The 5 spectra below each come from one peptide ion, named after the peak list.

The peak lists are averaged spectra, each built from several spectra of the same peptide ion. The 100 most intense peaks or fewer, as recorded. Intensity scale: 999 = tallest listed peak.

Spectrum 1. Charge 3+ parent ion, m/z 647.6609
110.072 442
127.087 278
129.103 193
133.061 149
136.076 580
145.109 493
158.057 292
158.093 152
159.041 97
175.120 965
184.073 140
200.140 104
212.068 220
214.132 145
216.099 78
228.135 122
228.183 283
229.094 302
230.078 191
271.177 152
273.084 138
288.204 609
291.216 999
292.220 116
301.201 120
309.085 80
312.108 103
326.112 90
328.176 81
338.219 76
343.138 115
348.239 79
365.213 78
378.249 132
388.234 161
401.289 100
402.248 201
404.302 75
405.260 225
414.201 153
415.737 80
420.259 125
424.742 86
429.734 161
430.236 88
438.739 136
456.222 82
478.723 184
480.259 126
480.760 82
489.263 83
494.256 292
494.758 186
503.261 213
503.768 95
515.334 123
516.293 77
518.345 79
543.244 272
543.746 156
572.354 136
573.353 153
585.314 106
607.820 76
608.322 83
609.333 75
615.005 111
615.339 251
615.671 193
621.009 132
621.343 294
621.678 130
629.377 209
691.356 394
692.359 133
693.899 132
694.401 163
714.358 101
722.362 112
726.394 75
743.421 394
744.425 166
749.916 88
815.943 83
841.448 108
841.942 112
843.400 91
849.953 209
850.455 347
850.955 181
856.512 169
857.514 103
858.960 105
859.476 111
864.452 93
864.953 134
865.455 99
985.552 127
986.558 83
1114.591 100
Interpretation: [+144.1021]-S[+79.9663]NEK[+144.1021]EEINNNIIR
Estimated confidence: 0.99
Interpreted peaks: 175.12 y1 | 288.20 y2 | 401.29 y3 | 515.33 y4 | 629.38 y5 | 743.42 y6 | 856.51 y7 | 985.55 y8 | 1114.59 y9 | 693.90 y10^2 | 312.11 b1 | 414.20 b4^2 | 478.72 b5^2 | 543.24 b6^2 | 158.09 y1-NH3 | 271.18 y2-NH3 | 726.39 y6-NH3 | 328.18 b2-H3PO4 | 365.21 b4-H3PO4^2 | 429.73 b5-H3PO4^2 | 494.26 b6-H3PO4^2 | 607.82 b8-H3PO4^2 | 615.01 precursor-H3PO4^3 | 343.14 NNN internal | 456.22 INNN internal | 516.29 NEK[+144.1021] internal | 145.11 tag ion | 430.24 b5-H3PO4^2 13C | 494.76 b6-H3PO4^2 13C | 543.75 b6^2 13C | 608.32 b8-H3PO4^2 13C | 694.40 y10^2 13C | 744.43 y6 13C | 857.51 y7 13C | 986.56 y8 13C

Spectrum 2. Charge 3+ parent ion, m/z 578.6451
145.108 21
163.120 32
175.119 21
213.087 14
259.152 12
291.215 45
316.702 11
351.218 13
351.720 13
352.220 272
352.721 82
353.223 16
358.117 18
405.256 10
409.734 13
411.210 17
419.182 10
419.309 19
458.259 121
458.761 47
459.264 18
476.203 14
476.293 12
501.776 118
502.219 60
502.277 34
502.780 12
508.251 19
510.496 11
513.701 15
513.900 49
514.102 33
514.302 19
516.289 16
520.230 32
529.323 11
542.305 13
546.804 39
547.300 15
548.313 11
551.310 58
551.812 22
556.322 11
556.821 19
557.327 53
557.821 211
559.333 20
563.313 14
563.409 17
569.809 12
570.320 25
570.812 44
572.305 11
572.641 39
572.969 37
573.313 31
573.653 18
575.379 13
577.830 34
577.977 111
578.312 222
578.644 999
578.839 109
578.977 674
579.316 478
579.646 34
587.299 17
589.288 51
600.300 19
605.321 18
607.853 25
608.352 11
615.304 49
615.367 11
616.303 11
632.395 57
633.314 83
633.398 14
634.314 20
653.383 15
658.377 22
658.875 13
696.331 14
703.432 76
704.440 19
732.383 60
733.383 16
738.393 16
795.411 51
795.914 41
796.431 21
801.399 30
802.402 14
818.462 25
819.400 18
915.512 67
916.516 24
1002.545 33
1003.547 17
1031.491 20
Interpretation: [+144.1021]-NC[+57.0215]TIVSPDAGGAK[+144.1021]R
Estimated confidence: 0.99
Interpreted peaks: 175.12 y1 | 575.38 y4 | 632.40 y5 | 316.70 y5^2 | 703.43 y6 | 352.22 y6^2 | 818.46 y7 | 409.73 y7^2 | 915.51 y8 | 458.26 y8^2 | 1002.55 y9 | 501.78 y9^2 | 551.31 y10^2 | 607.85 y11^2 | 658.38 y12^2 | 738.39 y13^2 | 259.15 b1 | 419.18 b2 | 520.23 b3 | 633.31 b4 | 732.38 b5 | 1031.49 b8 | 615.37 y5-NH3 | 542.31 y10-H2O^2 | 502.22 b3-H2O | 615.30 b4-H2O | 801.40 b6-H2O | 605.32 a4 | 572.64 precursor-H2O^3 | 578.64 precursor^3 | 213.09 PD internal | 145.11 tag ion | 352.72 y6^2 13C | 353.22 y6^2 13C2 | 458.76 y8^2 13C | 459.26 y8^2 13C2 | 502.28 y9^2 13C | 502.78 y9^2 13C2 | 551.81 y10^2 13C | 572.97 precursor-H2O^3 13C | 573.31 precursor-H2O^3 13C2 | 573.65 precursor-H2O^3 13C3 | 578.98 precursor^3 13C | 579.32 precursor^3 13C2 | 579.65 precursor^3 13C3 | 608.35 y11^2 13C | 616.30 b4-H2O 13C | 633.40 y5 13C | 634.31 b4 13C | 658.88 y12^2 13C | 704.44 y6 13C | 733.38 b5 13C | 802.40 b6-H2O 13C | 916.52 y8 13C | 1003.55 y9 13C

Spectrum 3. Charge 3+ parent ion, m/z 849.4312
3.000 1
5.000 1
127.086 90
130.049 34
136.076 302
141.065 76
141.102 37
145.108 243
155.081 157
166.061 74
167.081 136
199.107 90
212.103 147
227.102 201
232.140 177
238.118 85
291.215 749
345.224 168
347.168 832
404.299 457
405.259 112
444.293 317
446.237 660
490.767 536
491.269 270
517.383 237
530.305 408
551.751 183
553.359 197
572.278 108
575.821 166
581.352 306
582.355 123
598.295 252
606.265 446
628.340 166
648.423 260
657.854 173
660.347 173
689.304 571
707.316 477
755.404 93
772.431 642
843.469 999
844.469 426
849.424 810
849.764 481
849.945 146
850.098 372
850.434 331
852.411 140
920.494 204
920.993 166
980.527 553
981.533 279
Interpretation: [+144.1021]-SDVC[+57.0215]TPGGTTIYGLHALEQGGLR
Estimated confidence: 0.99
Interpreted peaks: 345.22 y3 | 530.31 y5 | 772.43 y7 | 843.47 y8 | 980.53 y9 | 490.77 y9^2 | 575.82 y11^2 | 920.49 y18^2 | 232.14 b1 | 347.17 b2 | 446.24 b3 | 606.27 b4 | 707.32 b5 | 852.41 b15^2 | 755.40 y7-NH3 | 689.30 b5-H2O | 849.42 precursor^3 | 127.09 PG-CO internal | 155.08 PG internal | 199.11 TP internal | 212.10 PGG internal | 136.08 Imm-Y | 145.11 tag ion | 491.27 y9^2 13C | 844.47 y8 13C | 849.76 precursor^3 13C | 850.10 precursor^3 13C2 | 850.43 precursor^3 13C3 | 920.99 y18^2 13C | 981.53 y9 13C

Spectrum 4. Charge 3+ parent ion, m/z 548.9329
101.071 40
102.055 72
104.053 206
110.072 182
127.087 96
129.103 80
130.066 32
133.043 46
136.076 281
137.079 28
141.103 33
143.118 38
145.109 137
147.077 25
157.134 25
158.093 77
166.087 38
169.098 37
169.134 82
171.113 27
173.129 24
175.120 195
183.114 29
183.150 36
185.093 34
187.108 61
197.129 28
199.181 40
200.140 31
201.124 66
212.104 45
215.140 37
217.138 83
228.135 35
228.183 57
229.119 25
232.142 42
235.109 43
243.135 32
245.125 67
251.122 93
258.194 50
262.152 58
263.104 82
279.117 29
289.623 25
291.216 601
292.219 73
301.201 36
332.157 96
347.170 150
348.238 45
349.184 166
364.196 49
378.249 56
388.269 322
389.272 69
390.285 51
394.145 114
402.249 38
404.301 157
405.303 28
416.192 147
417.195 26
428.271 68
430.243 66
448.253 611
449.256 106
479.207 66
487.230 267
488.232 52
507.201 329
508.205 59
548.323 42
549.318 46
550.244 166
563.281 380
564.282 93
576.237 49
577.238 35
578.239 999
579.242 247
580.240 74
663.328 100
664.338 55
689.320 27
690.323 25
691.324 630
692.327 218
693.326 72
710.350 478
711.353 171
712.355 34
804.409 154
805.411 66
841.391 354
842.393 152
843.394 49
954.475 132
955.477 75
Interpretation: [+144.1021]-SDC[+57.0215]AIIMFDVSSR
Estimated confidence: 0.99
Interpreted peaks: 175.12 y1 | 262.15 y2 | 349.18 y3 | 448.25 y4 | 563.28 y5 | 710.35 y6 | 841.39 y7 | 954.48 y8 | 232.14 b1 | 347.17 b2 | 507.20 b3 | 578.24 b4 | 691.32 b5 | 804.41 b6 | 158.09 y1-NH3 | 245.13 y2-NH3 | 332.16 y3-NH3 | 430.24 y4-H2O | 479.21 a3 | 550.24 a4 | 663.33 a5 | 169.10 VS-H2O internal | 187.11 VS internal | 235.11 FD-CO internal | 251.12 MF-CO internal | 263.10 FD internal | 279.12 MF internal | 394.15 MFD internal | 104.05 Imm-M | 133.04 Imm-C(cam) | 145.11 tag ion | 449.26 y4 13C | 508.21 b3 13C | 564.28 y5 13C | 579.24 b4 13C | 580.24 b4 13C2 | 664.34 a5 13C | 692.33 b5 13C | 693.33 b5 13C2 | 711.35 y6 13C | 712.36 y6 13C2 | 805.41 b6 13C | 842.39 y7 13C | 843.39 y7 13C2 | 955.48 y8 13C

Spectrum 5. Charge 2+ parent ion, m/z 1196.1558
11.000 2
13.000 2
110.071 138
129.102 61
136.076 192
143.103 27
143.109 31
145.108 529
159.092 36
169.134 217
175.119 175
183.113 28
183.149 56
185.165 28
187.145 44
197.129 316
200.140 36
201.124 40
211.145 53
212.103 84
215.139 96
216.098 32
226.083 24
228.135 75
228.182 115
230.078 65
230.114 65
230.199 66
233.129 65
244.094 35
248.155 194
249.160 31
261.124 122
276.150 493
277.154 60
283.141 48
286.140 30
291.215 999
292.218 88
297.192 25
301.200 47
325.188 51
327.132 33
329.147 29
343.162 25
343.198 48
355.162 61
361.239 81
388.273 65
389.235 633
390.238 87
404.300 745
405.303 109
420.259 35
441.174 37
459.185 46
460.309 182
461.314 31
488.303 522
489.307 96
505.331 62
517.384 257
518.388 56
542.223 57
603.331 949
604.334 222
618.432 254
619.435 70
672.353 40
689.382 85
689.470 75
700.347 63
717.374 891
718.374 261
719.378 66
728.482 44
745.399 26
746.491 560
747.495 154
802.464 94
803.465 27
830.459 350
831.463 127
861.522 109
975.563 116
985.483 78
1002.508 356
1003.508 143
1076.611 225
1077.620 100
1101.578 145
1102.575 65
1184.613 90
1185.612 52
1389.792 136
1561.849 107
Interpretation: [+144.1021]-MLVDNIGDVTITNDGATILK[+144.1021]
Estimated confidence: 0.99
Interpreted peaks: 291.22 y1 | 404.30 y2 | 517.38 y3 | 618.43 y4 | 689.47 y5 | 746.49 y6 | 861.52 y7 | 975.56 y8 | 1076.61 y9 | 1561.85 y14 | 276.15 b1 | 389.24 b2 | 488.30 b3 | 603.33 b4 | 717.37 b5 | 830.46 b6 | 1002.51 b8 | 1101.58 b9 | 728.48 y6-H2O | 700.35 b5-NH3 | 985.48 b8-NH3 | 1184.61 b10-H2O | 248.16 a1 | 361.24 a2 | 460.31 a3 | 689.38 a5 | 802.46 a6 | 183.11 VT-H2O internal | 187.15 TI-CO internal | 197.13 TI-H2O internal | 200.14 NI-CO internal | 201.12 VT internal | 212.10 GAT-H2O internal | 215.14 TI internal | 216.10 TN internal | 228.14 NI internal | 230.08 DN internal | 230.11 GAT internal | 244.09 DGA internal | 286.14 IGD internal | 329.15 VDN internal | 343.16 DNI internal | 343.20 GATI internal | 145.11 tag ion | 249.16 a1 13C | 277.15 b1 13C | 292.22 y1 13C | 390.24 b2 13C | 405.30 y2 13C | 461.31 a3 13C | 489.31 b3 13C | 518.39 y3 13C | 604.33 b4 13C | 619.44 y4 13C | 718.37 b5 13C | 719.38 b5 13C2 | 747.50 y6 13C | 803.47 a6 13C | 831.46 b6 13C | 1003.51 b8 13C | 1077.62 y9 13C | 1102.58 b9 13C | 1185.61 b10-H2O 13C

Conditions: The sample was prepared from Plasmodium falciparum. Fragmented by HCD.